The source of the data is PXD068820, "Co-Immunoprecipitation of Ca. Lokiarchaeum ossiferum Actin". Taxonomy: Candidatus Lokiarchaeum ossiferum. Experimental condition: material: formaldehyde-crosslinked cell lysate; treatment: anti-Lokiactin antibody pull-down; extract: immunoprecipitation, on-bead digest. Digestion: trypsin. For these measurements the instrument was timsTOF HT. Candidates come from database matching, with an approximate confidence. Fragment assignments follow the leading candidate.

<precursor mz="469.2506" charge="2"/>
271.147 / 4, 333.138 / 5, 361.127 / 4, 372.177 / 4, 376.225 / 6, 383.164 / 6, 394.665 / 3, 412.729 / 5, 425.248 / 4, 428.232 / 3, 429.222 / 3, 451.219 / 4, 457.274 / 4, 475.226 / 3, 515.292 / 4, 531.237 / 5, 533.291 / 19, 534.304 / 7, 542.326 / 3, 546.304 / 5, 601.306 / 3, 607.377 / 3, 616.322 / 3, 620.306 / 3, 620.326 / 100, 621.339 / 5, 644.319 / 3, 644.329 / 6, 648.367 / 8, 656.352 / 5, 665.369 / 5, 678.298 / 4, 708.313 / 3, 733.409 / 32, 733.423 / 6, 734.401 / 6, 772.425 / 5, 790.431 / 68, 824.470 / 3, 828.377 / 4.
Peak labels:
y5 533.291
y6 620.326
y7 733.409
y8 790.431
y8-H2O 772.425
Suggested sequence: FGISSADLK [0.99]
Mods: none
Elemental formula: C42H68N10O14
Precursor error: -5.3 ppm
Backbone bonds with an ion: 4 of 8
Protein: Chromosome partition protein Smc (NEF87_002810, A0ABY6HSP0)
Location: 242-250
Stretches of unproven order: S5-K9